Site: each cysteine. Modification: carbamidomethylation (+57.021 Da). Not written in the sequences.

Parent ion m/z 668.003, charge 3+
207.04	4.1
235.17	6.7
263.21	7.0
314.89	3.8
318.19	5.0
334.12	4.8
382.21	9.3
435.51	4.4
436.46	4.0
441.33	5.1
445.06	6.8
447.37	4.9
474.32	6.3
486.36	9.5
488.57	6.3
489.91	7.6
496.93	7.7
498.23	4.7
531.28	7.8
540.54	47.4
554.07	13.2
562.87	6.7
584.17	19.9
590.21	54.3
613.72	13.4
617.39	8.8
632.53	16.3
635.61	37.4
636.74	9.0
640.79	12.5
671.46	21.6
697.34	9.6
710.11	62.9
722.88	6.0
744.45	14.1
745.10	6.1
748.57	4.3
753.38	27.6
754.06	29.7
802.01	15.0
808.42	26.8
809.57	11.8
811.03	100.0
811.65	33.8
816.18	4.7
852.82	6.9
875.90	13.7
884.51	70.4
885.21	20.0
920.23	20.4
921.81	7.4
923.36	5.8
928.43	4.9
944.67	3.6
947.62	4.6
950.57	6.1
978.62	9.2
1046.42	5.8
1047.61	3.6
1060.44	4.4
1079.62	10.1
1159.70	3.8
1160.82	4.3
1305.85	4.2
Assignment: YAM(+15.99)DSLPETGIHPSQVLK
Match probability: 99%
Also possible: none
Matched intensity: 64%
Cleavages seen: 11 of 17
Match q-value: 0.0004
Neutral mass: 2000.987 Da
Order not fixed by the main ion series: P7-E8, G10-I11, P13-L17
Interpreted peaks:
207.04	4.1 (a2)
235.17	6.7 (b2)
263.21	7.0 (?)
314.89	3.8 (?)
318.19	5.0 (?)
334.12	4.8 (?)
382.21	9.3 (b3)
435.51	4.4 (?)
436.46	4.0 (?)
441.33	5.1 (?)
445.06	6.8 (?)
447.37	4.9 (?)
474.32	6.3 (?)
486.36	9.5 (?)
488.57	6.3 (?)
489.91	7.6 (y9^2)
496.93	7.7 (?)
498.23	4.7 (?)
531.28	7.8 (y10-18^2)
540.54	47.4 (y10^2)
554.07	13.2 (?)
562.87	6.7 (?)
584.17	19.9 (b5)
590.21	54.3 (y16^3)
613.72	13.4 (y17^3)
617.39	8.8 (?)
632.53	16.3 (?)
635.61	37.4 (?)
636.74	9.0 (?)
640.79	12.5 (?)
671.46	21.6 (y6)
697.34	9.6 (b6)
710.11	62.9 (y13^2)
722.88	6.0 (?)
744.45	14.1 (y14-18^2)
745.10	6.1 (?)
748.57	4.3 (?)
753.38	27.6 (y14^2)
754.06	29.7 (?)
802.01	15.0 (y15-18^2)
808.42	26.8 (y7)
809.57	11.8 (y7 iso1)
811.03	100.0 (y15^2)
811.65	33.8 (?)
816.18	4.7 (?)
852.82	6.9 (?)
875.90	13.7 (y16-17^2 or y16-18^2)
884.51	70.4 (y16^2)
885.21	20.0 (?)
920.23	20.4 (y17^2)
921.81	7.4 (?)
923.36	5.8 (b8)
928.43	4.9 (b17^2)
944.67	3.6 (?)
947.62	4.6 (?)
950.57	6.1 (?)
978.62	9.2 (y9)
1046.42	5.8 (?)
1047.61	3.6 (?)
1060.44	4.4 (?)
1079.62	10.1 (y10)
1159.70	3.8 (?)
1160.82	4.3 (?)
1305.85	4.2 (y12)

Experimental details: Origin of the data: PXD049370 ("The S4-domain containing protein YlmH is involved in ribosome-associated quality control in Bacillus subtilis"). The sample was prepared from Bacillus subtilis subsp. subtilis str. 168. Conditions of this sample: strain: 168; material: cells; medium: LB; extract: anti-FLAG affinity pull-down, in-gel tryptic digest. The peptides result from digestion with trypsin. Measurements were performed with Q Exactive Plus as the instrument. Fragment masses are of low resolution, good to about 0.5 m/z.